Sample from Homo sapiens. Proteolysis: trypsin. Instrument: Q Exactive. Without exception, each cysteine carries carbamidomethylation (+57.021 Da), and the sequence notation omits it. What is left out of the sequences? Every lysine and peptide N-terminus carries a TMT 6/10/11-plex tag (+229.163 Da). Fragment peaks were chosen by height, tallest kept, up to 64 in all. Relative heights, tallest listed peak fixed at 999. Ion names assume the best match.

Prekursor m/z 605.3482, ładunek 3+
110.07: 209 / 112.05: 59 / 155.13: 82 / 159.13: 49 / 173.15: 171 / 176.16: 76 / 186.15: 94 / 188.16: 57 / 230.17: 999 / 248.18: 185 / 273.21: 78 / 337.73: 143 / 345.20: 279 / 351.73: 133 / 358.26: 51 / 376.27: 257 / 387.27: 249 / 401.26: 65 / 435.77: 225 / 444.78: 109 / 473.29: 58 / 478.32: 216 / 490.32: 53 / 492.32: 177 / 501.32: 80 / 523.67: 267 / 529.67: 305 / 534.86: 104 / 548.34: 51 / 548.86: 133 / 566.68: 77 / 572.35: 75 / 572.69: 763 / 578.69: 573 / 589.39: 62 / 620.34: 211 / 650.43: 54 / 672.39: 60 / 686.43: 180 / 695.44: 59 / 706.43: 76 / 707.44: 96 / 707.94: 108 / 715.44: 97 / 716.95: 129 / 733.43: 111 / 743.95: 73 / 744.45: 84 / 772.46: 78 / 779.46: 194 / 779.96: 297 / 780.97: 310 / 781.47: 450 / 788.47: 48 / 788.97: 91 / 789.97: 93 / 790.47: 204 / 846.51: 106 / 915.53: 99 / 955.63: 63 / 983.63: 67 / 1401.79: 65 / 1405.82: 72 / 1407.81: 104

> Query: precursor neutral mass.
M = (m/z − 1.00728) × 3 = 1813.023 Da.

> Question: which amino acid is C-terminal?
E, glutamate.

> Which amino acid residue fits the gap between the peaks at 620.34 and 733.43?
A gap of 113.09 fits leucine or isoleucine (L/I), residue mass 113.08.

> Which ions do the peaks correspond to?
{"y_3 +KDE": 620.34, "y_4 +I": 733.43, "y_5 +L": 846.51, "b_1 +D": 345.20, "b_2^2 +K": 351.73, "b_3^2 +V": 401.26, "y_6-H3PO4": 915.53, "y_8-H3PO4^2": 686.43, "b_4-H3PO4^2": 435.77, "b_5-H3PO4": 983.63, "b_5-H3PO4^2": 492.32, "b_6-H3PO4^2": 548.86, "p-H3PO4^3": 572.69, "tag ion": 230.17}

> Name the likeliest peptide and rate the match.
DKVS[Phospho]LIKDE - 0.99

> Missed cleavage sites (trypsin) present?
2 (after K2 and K7).

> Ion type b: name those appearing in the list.
b1, b2 and b3.